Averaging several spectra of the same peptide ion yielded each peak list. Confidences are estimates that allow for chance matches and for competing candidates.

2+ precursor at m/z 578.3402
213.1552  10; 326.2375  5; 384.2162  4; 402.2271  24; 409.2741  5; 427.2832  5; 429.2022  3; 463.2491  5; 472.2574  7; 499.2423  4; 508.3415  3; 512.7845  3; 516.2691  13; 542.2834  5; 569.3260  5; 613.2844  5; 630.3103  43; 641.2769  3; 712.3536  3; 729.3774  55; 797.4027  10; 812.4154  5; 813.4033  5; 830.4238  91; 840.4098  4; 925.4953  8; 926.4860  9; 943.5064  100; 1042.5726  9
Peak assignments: y4 = 402.23, y5 = 516.27, y6 = 630.31, y7 = 729.38, y8 = 830.42, y9 = 943.51, y9++ = 472.26, y10 = 1042.57, b2 = 213.16, b3 = 326.24, b4 = 427.28, y4-H2O = 384.22, y5-NH3 = 499.24, y6-NH3 = 613.28, y7-NH3 = 712.35, y8-H2O = 812.42, y8-NH3 = 813.40, y9-H2O = 925.50, y9-NH3 = 926.49, y9-H2O++ = 463.25, y10-H2O++ = 512.78, b4-H2O = 409.27, b5-H2O = 508.34, precursor-H2O++ = 569.33, TVNN internal = 429.20
First choice: LVLTVNNPASK [near certain, 99%]
Theoretical neutral mass: 1154.6659 Da | Matched intensity: 95% | Stretches of unproven order: P8-K11

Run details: In terms of species, the sample is from Zea mays. MS/MS fragmentation: CID.